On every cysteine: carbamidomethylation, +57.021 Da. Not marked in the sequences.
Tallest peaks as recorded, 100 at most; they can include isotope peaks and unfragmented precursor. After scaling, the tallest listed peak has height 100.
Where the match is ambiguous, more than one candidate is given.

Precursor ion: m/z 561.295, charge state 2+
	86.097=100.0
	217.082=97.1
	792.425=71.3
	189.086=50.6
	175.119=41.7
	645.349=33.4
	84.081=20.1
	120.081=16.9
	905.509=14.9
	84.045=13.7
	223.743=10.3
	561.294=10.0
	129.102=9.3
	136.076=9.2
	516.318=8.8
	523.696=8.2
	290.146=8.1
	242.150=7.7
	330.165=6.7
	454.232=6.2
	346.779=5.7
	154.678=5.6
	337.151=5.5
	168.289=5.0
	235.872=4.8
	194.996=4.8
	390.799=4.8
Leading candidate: SELFEILDR
Assignment confidence: 0.99
Mods: none | Calculated mass: 1120.5764 Da | Share of listed intensity explained: 76% | Backbone bonds with an ion: 5 of 8 | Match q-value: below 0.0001 | From protein: Putative beta-lactamase domain protein (NVIE_022450, A0A060HSR7) | Species: Nitrososphaera viennensis | Neutral mass: 1120.575 Da | Order taken from the database: S1-E2, F4-E5
Peak annotations: y(1) 175.119 | y(2) 290.146 | y(4) 516.318 | y(6) 792.425 | y(7) 905.509 | b(2) 217.082 | b(3) 330.165 | a(2) 189.086 | precursor^2 561.294 | imm E-18 84.045 | imm L/I 86.097 | imm F 120.081

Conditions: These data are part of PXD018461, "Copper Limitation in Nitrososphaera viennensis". Sample: Nitrososphaera viennensis EN76. Sample conditions: strain: EN76; material: cells; treatment: copper limitation (TETA chelator); time: 13 days; extract: TRIzol protein extract. Proteolysis: trypsin. Instrument for these spectra: Q Exactive Plus. The software merged each recognised isotope cluster into one peak at charge 1.